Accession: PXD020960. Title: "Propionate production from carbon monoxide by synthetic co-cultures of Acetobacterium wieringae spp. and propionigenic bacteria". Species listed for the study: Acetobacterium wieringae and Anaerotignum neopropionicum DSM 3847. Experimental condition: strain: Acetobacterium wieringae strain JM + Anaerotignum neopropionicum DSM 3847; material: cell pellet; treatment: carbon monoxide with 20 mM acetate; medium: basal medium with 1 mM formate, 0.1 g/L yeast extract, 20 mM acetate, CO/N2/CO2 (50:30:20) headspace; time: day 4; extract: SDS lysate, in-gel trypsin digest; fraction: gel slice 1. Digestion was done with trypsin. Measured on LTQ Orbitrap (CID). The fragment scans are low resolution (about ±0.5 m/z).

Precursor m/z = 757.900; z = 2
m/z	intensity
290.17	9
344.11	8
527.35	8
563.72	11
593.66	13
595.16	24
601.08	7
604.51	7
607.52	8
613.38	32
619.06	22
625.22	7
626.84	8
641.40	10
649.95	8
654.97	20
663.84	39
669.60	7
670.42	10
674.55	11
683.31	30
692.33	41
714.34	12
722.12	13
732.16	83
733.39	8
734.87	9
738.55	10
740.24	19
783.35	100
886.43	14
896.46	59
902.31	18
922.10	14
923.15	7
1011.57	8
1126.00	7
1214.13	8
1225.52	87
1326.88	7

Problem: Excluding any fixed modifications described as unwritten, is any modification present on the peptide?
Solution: No modification to report.

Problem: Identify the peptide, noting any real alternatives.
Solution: NHFTIGIIDDVTGL
Match confidence: very strong, 99%

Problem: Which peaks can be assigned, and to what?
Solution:
m/z 290.17: y3+
m/z 563.72: b10++
m/z 595.16: b5-H2O+
m/z 601.08: y6-H2O+
m/z 613.38: b5+
m/z 619.06: y6+
m/z 663.84: b12++
m/z 670.42: b6+
m/z 692.33: b13++
m/z 714.34: y7-H2O+
m/z 732.16: y7+
m/z 783.35: b7+
m/z 896.46: b8+
m/z 902.31: y9+
m/z 1011.57: b9+
m/z 1225.52: b11+
m/z 1326.88: b12+

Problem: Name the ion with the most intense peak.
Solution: mz=783.35; ion=b7+; description=the first 7 residues (NHFTIGI), charge 1+

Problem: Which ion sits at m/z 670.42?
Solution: m/z 670.42 is assigned as b6+, that is, the first 6 residues (NHFTIG), charge 1+.

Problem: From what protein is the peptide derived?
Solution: Pyruvate:ferredoxin oxidoreductase (nifJ_3, A0A136WEC6, Anaerotignum neopropionicum), residues 388 to 401.

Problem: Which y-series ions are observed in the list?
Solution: y3, y6, y7 and y9.